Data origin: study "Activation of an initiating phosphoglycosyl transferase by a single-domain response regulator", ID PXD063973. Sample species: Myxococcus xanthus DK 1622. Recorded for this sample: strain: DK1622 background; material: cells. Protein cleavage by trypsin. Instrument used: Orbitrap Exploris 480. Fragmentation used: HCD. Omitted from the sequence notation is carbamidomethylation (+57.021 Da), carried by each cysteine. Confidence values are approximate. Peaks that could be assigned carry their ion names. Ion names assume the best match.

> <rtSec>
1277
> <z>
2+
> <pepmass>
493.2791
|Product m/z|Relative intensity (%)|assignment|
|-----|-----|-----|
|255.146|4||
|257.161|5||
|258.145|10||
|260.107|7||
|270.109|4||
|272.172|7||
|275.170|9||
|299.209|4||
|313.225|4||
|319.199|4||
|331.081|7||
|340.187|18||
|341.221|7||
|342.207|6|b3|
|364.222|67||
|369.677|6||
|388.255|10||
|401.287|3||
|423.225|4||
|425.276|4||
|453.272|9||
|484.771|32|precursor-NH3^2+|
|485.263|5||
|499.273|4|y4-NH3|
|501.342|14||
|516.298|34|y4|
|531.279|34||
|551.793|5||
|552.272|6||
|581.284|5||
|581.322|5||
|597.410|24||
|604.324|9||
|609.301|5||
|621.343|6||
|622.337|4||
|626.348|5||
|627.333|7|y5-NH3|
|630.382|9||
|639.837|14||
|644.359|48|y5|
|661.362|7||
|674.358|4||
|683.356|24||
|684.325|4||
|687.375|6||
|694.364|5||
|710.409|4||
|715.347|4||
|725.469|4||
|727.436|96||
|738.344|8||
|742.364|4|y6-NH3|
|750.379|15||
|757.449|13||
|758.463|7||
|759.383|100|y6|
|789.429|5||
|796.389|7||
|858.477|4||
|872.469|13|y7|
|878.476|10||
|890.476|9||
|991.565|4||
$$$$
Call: LIDQPLMR
Match probability: 99%
Molecular formula: C43H76N12O12S
Mass error: +1.0 ppm
Explained intensity: 30%
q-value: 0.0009
Protein: Acyl-CoA dehydrogenase (MXAN_7311, Q1CVZ9)
Location: 341-348
Organism: Myxococcus xanthus
Precursor neutral mass: 984.544 Da
Likely co-fragmented peptide: QMPELLQK, charge 2, m/z 493.77; its peaks: b2 260.107, y2 275.170, y3 388.255, y4 501.342, y5 630.382, y6 727.436, y7 858.477